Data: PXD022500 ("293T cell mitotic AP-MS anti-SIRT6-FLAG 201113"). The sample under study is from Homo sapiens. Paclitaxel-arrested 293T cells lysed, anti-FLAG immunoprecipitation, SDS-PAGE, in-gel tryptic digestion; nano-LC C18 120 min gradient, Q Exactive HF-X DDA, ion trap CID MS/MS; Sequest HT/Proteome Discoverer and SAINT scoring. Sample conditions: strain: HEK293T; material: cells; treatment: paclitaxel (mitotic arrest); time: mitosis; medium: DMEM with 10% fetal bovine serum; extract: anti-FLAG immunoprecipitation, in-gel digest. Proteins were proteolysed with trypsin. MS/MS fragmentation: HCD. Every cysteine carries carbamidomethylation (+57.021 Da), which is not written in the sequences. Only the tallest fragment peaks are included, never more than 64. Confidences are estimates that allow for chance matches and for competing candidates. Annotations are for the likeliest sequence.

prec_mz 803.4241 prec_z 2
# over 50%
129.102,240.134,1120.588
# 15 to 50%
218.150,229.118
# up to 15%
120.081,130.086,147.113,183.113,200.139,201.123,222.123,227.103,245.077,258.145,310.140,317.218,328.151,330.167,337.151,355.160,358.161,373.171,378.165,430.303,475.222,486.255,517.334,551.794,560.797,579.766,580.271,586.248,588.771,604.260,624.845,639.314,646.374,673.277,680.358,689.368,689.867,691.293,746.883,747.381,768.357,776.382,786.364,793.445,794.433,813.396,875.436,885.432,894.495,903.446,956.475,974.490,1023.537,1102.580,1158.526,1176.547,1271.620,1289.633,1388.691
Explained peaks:
* 147.113 = y_1 +K
* 218.150 = y_2 +A
* 317.218 = y_3 +V
* 430.303 = y_4 +L
* 517.334 = y_5 +S
* 646.374 = y_6 +E
* 793.445 = y_7 +F
* 894.495 = y_8 +T
* 1023.537 = y_9 +E
* 1120.588 = y_10 +P
* 560.797 = y_10++
* 624.845 = y_11++ +K
* 689.368 = y_12++ +E
* 746.883 = y_13++ +D
* 229.118 = b_2 +ID
* 358.161 = b_3 +E
* 486.255 = b_4 +K
* 813.396 = b_7 +PET
* 1176.547 = b_10 +FES
* 588.771 = b_10++
* 1289.633 = b_11 +L
* 1388.691 = b_12 +V
* 129.102 = y_1-H2O
* 130.086 = y_1-NH3
* 200.139 = y_2-H2O
* 1102.580 = y_10-H2O
* 551.794 = y_10-H2O++
* 680.358 = y_12-H2O++
* 1158.526 = b_10-H2O
* 579.766 = b_10-H2O++
* 1271.620 = b_11-H2O
* 201.123 = a_2
* 330.167 = a_3
* 227.103 = int PE
* 240.134 = int EK-H2O
* 245.077 = int DE
* 258.145 = int EK
* 310.140 = int PET-H2O
* 328.151 = int PET
* 355.160 = int DEK-H2O
* 373.171 = int DEK
* 378.165 = int ETF
* 475.222 = int PETF
* 604.260 = int PETFE
* 691.293 = int PETFES
* 120.081 = Imm-F
* 580.271 = b_10-H2O++ isotope
* 689.867 = y_12++ isotope
* 747.381 = y_13++ isotope
Sequences that fit:
1. IDEKPETFESLVAK [very strong]
Chemical formula: C72H116N16O25
Calculated monoisotopic mass: 1604.8298 Da
Mass error: +2.4 ppm
Matched intensity: 88%
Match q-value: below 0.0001
Neutral mass: 1604.834 Da